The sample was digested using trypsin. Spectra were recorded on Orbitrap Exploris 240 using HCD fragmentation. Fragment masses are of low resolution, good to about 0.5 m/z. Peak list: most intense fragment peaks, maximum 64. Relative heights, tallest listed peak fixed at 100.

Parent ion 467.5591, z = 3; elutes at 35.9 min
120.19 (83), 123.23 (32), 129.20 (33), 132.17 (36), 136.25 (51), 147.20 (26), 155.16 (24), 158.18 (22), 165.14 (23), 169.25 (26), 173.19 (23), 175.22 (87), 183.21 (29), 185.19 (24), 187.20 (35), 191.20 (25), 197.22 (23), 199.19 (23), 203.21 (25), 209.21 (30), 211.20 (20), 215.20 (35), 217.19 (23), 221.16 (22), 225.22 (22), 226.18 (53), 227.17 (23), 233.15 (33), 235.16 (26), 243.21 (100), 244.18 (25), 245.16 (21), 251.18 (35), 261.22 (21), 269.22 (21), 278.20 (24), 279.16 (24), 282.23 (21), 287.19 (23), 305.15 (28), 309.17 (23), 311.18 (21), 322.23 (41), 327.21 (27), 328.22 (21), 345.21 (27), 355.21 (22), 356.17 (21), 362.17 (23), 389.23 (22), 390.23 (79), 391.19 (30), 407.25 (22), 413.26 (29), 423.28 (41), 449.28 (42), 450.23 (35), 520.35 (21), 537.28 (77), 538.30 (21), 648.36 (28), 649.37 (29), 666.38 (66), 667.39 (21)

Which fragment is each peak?
- 175.22: y1 +R
- 322.23: y2 +F
- 423.28: y3 +T
- 537.28: y4 +N
- 666.38: y5 +E
- 243.21: b2 +NQ
- 158.18: y1-NH3
- 215.20: a2
- 390.23: b3 or y6++
- 120.19: imm. F
- 538.30: y4 isotope
- 667.39: y5 isotope

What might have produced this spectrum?
NQFMTIENTFR (99%)

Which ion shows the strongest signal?
What appears at m/z 243.21 is b2, namely the first 2 residues (NQ), charge 1+.

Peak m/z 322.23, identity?
The peak at m/z 322.23 is y2: the last 2 residues (FR), charge 1+.